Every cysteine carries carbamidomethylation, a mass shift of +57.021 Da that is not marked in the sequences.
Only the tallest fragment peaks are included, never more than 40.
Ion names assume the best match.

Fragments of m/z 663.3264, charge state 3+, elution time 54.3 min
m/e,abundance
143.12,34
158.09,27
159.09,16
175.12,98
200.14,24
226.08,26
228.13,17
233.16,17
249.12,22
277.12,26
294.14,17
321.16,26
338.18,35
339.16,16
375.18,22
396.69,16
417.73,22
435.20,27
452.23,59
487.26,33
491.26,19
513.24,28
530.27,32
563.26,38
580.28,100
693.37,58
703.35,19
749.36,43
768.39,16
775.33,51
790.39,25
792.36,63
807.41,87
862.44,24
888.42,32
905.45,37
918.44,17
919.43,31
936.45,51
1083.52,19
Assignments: 175.12 = y1+ +R; 338.18 = y2+ +Y; 452.23 = y3+ +N; 580.28 = y4+ +Q; 693.37 = y5+ +L; 807.41 = y6+ +N; 936.45 = y7+ +E; 1083.52 = y8+ +F; 792.36 = b6+; 396.69 = b6++; 905.45 = b7+ +L; 158.09 = y1-NH3+; 321.16 = y2-NH3+; 435.20 = y3-NH3+; 563.26 = y4-NH3+; 790.39 = y6-NH3+; 918.44 = y7-H2O+; 919.43 = y7-NH3+; 775.33 = b6-NH3+; 888.42 = b7-NH3+; 200.14 = int NL-CO; 228.13 = int NL; 249.12 = int FE-CO; 277.12 = int FE; 530.27 = int DK(+43.01)RS
ID: FDK(+43.01)RSDLFENLQNYR, probability 85%
Formula: C87H130N26O28
Calculated mass: 1986.9548 Da
Observed mass: 1986.957 Da
Stretches of unproven order: F1-D6

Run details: Proteins were proteolysed with trypsin. Ion dissociation was performed by HCD.